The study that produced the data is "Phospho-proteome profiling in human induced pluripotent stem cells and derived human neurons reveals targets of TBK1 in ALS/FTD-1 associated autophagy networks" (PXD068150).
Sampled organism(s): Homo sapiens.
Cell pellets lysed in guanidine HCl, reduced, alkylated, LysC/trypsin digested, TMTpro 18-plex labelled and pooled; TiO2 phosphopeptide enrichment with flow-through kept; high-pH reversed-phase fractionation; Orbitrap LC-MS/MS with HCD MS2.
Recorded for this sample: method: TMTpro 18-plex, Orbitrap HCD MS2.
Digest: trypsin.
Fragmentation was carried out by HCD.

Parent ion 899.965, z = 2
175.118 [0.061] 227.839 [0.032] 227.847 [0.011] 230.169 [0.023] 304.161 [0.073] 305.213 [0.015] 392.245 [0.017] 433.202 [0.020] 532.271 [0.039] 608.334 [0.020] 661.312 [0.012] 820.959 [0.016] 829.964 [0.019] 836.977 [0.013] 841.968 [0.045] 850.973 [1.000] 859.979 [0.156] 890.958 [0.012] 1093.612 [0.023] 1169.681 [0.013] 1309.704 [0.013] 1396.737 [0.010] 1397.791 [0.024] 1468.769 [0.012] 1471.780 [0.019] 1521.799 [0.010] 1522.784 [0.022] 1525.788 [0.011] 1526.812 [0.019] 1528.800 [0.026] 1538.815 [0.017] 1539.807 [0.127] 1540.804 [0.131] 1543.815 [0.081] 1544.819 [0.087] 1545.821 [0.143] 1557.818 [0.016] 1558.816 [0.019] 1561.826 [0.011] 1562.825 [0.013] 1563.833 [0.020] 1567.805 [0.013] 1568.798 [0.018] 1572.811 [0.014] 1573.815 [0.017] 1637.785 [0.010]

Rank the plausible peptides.
(tmtpro)-SFS(ph)K(tmtpro)EVEER
Confidence: almost certain
Close rivals: none

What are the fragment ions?
175.118 -> y1, 304.161 -> y2, 433.202 -> y3, 532.271 -> y4, 661.312 -> y5, 1093.612 -> y6, 392.245 -> b1, 1309.704 -> y8-H3PO4, 608.334 -> b3-H3PO4, 1169.681 -> b5-H3PO4, 1397.791 -> b7-H3PO4, 850.973 -> p-H3PO4++, 890.958 -> p-H2O++, 305.213 -> tag ion

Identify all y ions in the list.
y1, y2, y3, y4, y5 and y6.

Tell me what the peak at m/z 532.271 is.
It is y4 at m/z 532.271: the last 4 residues (VEER), charge 1+.